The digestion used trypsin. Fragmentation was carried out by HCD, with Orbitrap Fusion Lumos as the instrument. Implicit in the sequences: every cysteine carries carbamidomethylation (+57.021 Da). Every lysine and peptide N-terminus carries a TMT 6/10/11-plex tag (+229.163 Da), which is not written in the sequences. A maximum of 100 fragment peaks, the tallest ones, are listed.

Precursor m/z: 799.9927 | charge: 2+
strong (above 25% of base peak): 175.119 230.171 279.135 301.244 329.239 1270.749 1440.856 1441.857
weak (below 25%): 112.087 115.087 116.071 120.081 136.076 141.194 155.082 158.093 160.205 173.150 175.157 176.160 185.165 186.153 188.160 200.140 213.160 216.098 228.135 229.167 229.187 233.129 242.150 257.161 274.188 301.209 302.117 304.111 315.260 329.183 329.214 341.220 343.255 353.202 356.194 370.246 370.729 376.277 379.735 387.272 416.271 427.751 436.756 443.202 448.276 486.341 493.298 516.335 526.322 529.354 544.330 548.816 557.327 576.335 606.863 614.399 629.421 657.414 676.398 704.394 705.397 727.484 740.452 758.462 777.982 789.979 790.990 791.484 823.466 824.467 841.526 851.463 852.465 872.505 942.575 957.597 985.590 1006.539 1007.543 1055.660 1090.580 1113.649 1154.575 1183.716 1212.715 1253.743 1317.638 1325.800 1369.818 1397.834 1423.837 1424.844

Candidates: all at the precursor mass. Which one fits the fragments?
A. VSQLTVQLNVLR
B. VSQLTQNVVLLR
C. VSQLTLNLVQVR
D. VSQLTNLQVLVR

D, i.e. VSQLTNLQVLVR.

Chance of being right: 99%
Fragment ions: 112.087 [immonium R-NH3], 158.093 [y1-NH3], 175.119 [y1], 185.165 [int(VL-CO)], 200.140 [int(NL-CO)], 213.160 [int(VL)], 216.098 [int(SQ)], 228.135 [int(NL)], 230.171 [intact tag], 242.150 [int(QL)], 257.161 [y2-NH3], 274.188 [y2], 301.244 [a1], 329.183 [int(SQL)], 329.239 [b1], 341.220 [int(LQV)], 356.194 [int(NLQ)], 370.246 [y3-NH3], 387.272 [y3], 416.271 [b2], 486.341 [y4], 516.335 [a3], 526.322 [b3-H2O], 544.330 [b3], 614.399 [y5], 629.421 [a4], 657.414 [b4], 727.484 [y6], 740.452 [b5-H2O], 758.462 [b5], 790.990 [p-H2O(2+)], 791.484 [p-NH3(2+)], 841.526 [y7], 872.505 [b6], 942.575 [y8], 957.597 [a7], 985.590 [b7], 1055.660 [y9], 1113.649 [b8], 1183.716 [y10], 1212.715 [b9], 1270.749 [y11], 1325.800 [b10]